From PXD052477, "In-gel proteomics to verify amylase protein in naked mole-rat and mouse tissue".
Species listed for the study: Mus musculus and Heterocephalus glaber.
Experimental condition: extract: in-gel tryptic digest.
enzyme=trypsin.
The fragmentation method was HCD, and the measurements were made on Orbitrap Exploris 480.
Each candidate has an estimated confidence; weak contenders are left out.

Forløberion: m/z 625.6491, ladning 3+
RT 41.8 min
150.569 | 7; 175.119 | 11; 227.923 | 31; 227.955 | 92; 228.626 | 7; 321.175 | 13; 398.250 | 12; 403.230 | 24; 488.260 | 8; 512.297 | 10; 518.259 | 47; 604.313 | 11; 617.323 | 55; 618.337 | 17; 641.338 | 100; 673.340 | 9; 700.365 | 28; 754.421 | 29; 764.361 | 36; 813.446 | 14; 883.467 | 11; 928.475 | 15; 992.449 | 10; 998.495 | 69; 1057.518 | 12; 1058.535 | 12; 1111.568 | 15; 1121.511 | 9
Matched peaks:
b(5) 641.338
b(8) 998.495
y(5) 617.323
y(4) 518.259
y(6) 764.361
b(6) 754.421
y(6)-CH4SO 700.365
y(3) 403.230
b(9) 1111.568
y(8)-CH4SO 928.475
y(7)-CH4SO 813.446
b(5)++ 321.175
y(9)-CH4SO 1057.518
b(3) 398.250
y(1) 175.119
b(7) 883.467
parent-CH4SO+++ 604.313
b(4) 512.297
y(9) 1121.511
Candidate: RLQNEIEDLM[Oxidation]VDVER [0.99]
PTMs: oxidation on M10
Precursor mass error: +2.7 ppm
Bond coverage: 11 of 14
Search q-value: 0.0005
Measured neutral mass: 1873.925 Da